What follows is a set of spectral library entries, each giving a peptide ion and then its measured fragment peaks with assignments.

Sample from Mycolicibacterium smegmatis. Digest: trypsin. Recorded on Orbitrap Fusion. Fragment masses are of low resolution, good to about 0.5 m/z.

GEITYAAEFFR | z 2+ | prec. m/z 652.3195
120.21[32%] [imm. F] 129.07[17%] 130.01[15%] 136.14[41%] [imm. Y] 141.07[23%] 158.99[34%] [a2] 169.14[14%] [b2-H2O] 171.11[14%]
173.12[15%] 175.11[53%] [y1] 185.07[16%] 187.03[71%] [b2] 193.07[13%] 197.15[29%] 202.13[13%] 213.18[11%]
215.11[22%] 228.13[12%] 233.16[100%] 234.12[19%] 237.22[24%] 242.19[13%] 261.15[21%] 274.19[88%]
275.12[16%] 295.16[12%] 300.26[16%] [b3] 305.17[19%] [y2-NH3] 342.05[12%] 375.08[17%] 383.10[14%] 401.12[14%] [b4]
412.33[11%] 419.14[15%] 446.14[12%] 452.19[11%] [y7^2+ or y3-NH3] 469.31[29%] [y3] 470.65[17%] 481.05[17%] 497.65[13%]
598.34[14%] [y4] 626.46[13%] 666.36[11%] 669.37[56%] [y5] 670.20[13%] [y5 isotope] 679.41[12%] 688.45[17%] [b7-H2O] 740.39[93%] [y6]
741.51[17%] [y6 isotope] 744.41[40%] 747.52[12%] 760.71[13%] 847.54[14%] 857.47[16%] 903.48[78%] [y7] 904.31[23%] [y7 isotope]
994.69[14%] 1004.51[69%] [y8] 1005.47[39%] [y8 isotope] 1081.61[26%] 1117.63[14%] [y9] 1118.62[13%] 1152.68[16%] 1153.66[21%]
Confidence: 0.99